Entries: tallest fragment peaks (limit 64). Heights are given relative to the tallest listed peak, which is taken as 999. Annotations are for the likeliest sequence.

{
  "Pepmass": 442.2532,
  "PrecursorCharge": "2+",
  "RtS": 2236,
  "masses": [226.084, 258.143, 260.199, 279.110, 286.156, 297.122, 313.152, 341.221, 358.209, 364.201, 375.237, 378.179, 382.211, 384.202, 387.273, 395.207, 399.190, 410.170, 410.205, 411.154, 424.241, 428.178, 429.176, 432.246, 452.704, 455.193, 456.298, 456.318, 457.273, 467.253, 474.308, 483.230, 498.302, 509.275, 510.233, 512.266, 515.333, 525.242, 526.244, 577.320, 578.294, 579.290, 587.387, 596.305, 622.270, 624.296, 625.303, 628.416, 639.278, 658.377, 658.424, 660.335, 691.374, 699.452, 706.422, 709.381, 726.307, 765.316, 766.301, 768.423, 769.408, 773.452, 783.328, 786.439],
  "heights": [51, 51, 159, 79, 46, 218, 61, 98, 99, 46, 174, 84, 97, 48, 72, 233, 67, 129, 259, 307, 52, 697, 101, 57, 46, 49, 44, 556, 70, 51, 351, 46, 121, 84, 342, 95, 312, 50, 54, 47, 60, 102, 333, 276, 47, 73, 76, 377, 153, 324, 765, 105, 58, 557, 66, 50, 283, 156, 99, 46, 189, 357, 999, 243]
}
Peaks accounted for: b2 at 226.084, b3-H2O at 279.110, b3 at 297.122, y3-NH3 at 358.209, y3 at 375.237, a4 at 382.211, b4 at 410.205, y4-H2O at 456.298, y4-NH3 at 457.273, y4 at 474.308, b5 at 509.275, b6-H2O at 578.294, y5 at 587.387, b6 at 596.305, y6 at 658.424, b7-H2O at 691.374, b7 at 709.381
Sequence: QD[Dehydrated]ALVSLR
Assignment confidence: 45%
Also possible: none of these [55%]

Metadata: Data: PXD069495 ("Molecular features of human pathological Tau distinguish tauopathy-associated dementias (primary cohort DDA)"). Sample origin: Homo sapiens. Sample details: material: cerebral cortex; clinical group: chronic traumatic encephalopathy; extract: sarkosyl-insoluble fraction. The proteins had been digested by trypsin. Analysis was carried out on timsTOF Pro.